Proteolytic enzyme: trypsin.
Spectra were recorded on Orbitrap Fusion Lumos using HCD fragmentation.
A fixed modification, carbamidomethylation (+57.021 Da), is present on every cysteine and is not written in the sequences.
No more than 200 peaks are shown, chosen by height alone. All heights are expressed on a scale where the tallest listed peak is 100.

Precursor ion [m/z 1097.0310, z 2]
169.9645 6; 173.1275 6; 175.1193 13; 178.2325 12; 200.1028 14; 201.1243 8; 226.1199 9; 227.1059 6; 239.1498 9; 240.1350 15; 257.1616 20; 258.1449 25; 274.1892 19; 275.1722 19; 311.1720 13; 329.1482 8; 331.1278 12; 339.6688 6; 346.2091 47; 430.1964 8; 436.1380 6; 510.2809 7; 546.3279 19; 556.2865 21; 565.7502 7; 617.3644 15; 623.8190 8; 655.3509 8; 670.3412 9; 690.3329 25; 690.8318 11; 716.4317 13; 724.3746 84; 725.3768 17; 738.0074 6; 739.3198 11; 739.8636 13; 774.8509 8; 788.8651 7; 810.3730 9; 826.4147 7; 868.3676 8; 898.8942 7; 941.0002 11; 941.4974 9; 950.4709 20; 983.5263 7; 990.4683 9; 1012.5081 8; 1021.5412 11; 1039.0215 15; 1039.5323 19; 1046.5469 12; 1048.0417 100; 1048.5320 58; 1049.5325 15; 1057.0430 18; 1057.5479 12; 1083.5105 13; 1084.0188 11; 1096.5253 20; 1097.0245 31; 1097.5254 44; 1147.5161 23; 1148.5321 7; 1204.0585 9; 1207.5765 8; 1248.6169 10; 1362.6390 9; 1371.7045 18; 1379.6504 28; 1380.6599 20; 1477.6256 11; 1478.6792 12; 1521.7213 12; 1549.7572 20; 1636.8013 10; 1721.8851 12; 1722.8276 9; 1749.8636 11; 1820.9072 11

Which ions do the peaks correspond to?
275.1722 (y2); 346.2091 (y3); 546.3279 (y5); 617.3644 (y6); 716.4317 (y7); 1046.5469 (y11); 1371.7045 (y14); 329.1482 (b3); 556.2865 (b5); 655.3509 (b6); 1147.5161 (b10); 1477.6256 (b14); 739.3198 (b14^2); 788.8651 (b15^2); 257.1616 (y2-18); 258.1449 (y2-17); 941.0002 (y19-98^2); 724.3746 (b7-98); 950.4709 (b9-98); 565.7502 (b10-17^2); 1379.6504 (b14-98); 690.3329 (b14-98^2); 739.8636 (b15-98^2); 1549.7572 (b16-98); 1636.8013 (b17-98); 1749.8636 (b18-98); 1820.9072 (b19-98); 1048.0417 (precursor-98^2); 173.1275 (internal SI-28); 200.1028 (internal AQ); 201.1243 (internal SI); 331.1278 (internal GSAD); 690.8318 (b14-98^2+i); 725.3768 (b7-98+i); 941.4974 (y19-98^2+i); 1380.6599 (b14-98+i)

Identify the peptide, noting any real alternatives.
VDNARVS[+79.9663]PEVGSADVASIAQK
Probability correct: 99%

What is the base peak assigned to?
m/z: 1048.0417 | Ion: precursor-98^2 | Description: the whole peptide after loss of phosphoric acid

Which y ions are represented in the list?
y2, y3, y5, y6, y7, y11 and y14.